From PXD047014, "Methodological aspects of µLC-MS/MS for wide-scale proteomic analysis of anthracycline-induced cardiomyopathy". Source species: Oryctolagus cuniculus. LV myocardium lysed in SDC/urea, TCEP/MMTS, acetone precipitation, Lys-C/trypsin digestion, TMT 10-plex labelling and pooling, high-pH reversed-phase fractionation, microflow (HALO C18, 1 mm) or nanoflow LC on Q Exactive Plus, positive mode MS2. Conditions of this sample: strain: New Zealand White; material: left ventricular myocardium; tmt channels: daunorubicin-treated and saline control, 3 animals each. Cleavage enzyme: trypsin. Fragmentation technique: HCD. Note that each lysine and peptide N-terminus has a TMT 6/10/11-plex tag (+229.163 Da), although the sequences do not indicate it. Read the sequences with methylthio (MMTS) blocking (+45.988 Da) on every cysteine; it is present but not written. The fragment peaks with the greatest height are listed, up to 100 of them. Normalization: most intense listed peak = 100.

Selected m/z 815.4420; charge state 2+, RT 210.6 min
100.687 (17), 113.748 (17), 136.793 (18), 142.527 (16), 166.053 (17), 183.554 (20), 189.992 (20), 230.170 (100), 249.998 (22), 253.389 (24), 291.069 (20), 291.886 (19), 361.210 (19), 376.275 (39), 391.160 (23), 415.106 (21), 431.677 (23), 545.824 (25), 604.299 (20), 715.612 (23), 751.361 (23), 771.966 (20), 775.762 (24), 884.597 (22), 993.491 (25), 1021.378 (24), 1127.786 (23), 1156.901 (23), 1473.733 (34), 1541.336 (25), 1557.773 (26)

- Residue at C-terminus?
  Lysine (K)

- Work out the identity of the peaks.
  376.28 is y1 +K, 361.21 is b1 +M, 604.30 is b3 +NE, 751.36 is b4 +F, 993.49 is b6 +LE, 230.17 is tag ion

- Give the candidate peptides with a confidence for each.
  MNEFLENFK
Confidence: 99%

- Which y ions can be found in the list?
  y1.

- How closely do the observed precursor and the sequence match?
  Theory gives m/z 815.4392; the error is then +3.5 ppm.

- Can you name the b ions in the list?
  b1, b3, b4 and b6.